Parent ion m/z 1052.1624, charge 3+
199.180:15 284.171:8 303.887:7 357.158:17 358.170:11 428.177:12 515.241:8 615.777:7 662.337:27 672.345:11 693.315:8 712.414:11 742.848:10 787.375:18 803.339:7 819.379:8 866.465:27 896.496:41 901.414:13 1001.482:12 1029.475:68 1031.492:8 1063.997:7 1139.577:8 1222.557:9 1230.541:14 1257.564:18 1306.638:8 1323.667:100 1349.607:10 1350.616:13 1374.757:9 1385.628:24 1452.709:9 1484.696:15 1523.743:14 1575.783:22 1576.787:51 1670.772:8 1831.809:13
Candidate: MREAALN(+0.98)NQPMQVM(+15.99)AEPSNEPSPALFHK
Probability: 95%
Modifications: deamidation on N7 and oxidation on M14; Precursor mass error: -0.9 ppm; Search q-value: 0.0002; Protein match: Histone-lysine N-methyltransferase SMYD1 (SMYD1, Q8NB12); Protein's organism: Homo sapiens; Precursor neutral mass: 3153.465 Da; Order not shown by the fragments: M1-L6, P10-M11, P17-S18, N19-E20, P21-S22, P23-F26, H27-K28
Peak assignments:
199.180 15 unknown
284.171 8 y2
303.887 7 unknown
357.158 17 int(QPM)
358.170 11 unknown
428.177 12 int(EPSN)
515.241 8 b9^2
615.777 7 unknown
662.337 27 y12^2
672.345 11 b6
693.315 8 b12^2
712.414 11 y6
742.848 10 b13^2
787.375 18 b7
803.339 7 unknown
819.379 8 unknown
866.465 27 unknown
896.496 41 y8
901.414 13 b8
1001.482 12 a9
1029.475 68 b9
1031.492 8 unknown
1063.997 7 unknown
1139.577 8 y10
1222.557 9 unknown
1230.541 14 unknown
1257.564 18 b11
1306.638 8 y12-NH3
1323.667 100 y12
1349.607 10 unknown
1350.616 13 unknown
1374.757 9 unknown
1385.628 24 b12
1452.709 9 y13
1484.696 15 b13
1523.743 14 y14
1575.783 22 unknown
1576.787 51 unknown
1670.772 8 y15
1831.809 13 b16

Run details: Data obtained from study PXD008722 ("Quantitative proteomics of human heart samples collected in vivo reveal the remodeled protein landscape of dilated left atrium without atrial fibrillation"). This sample is of Homo sapiens origin. Sample conditions: material: right atrium biopsy; clinical group: mitral valve regurgitation; fraction: 9. Enzymatic digestion was performed using trypsin. The measurements used Q Exactive as the mass spectrometer and HCD for fragmentation.